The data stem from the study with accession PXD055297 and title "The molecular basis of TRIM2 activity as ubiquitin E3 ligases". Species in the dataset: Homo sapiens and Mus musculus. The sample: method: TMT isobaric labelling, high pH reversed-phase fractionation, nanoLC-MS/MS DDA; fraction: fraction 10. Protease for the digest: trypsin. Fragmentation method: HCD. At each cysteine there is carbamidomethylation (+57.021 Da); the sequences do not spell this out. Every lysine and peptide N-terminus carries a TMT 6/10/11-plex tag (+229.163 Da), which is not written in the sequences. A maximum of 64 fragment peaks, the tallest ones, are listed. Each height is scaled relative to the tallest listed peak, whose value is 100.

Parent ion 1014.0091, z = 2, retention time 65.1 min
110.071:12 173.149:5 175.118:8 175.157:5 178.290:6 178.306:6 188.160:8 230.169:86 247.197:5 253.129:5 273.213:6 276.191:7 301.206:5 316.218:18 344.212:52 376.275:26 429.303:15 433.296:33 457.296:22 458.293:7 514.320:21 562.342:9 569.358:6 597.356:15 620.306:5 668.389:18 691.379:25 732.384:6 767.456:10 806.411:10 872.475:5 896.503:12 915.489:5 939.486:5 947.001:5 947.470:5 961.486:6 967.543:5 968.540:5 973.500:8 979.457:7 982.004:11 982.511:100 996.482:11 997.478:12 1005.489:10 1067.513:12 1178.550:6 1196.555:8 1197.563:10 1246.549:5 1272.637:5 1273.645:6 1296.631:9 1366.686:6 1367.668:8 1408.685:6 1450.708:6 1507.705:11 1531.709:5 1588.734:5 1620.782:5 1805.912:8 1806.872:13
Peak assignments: 230.169 = cleaved tag, 316.218 = a1, 344.212 = b1, 376.275 = y1, 429.303 = a2, 433.296 = y2, 457.296 = b2, 514.320 = b3, 562.342 = y3, 597.356 = b4-CH4SO, 668.389 = b5-CH4SO, 691.379 = y4, 732.384 = b5, 767.456 = b6-CH4SO, 806.411 = y5, 896.503 = b7-CH4SO, 967.543 = b8-CH4SO, 968.540 = b8-CH4SO isotope, 979.457 = y6-NH3, 982.004 = p-CH4SO++, 996.482 = y6, 997.478 = y6 isotope, 1005.489 = p-NH3++, 1067.513 = y7, 1178.550 = y8-H2O, 1196.555 = y8, 1197.563 = y8 isotope, 1272.637 = b10-CH4SO, 1273.645 = b10-CH4SO isotope, 1366.686 = y10
Putative IDs:
#1 NLGM[Oxidation]AVEAW[Trp->Kynurenin]DEEGK | 0.90
Elemental formula: C81[13C]8H141N19[15N]2O30S | Mass error: -2.3 ppm | Intensity explained: 61% | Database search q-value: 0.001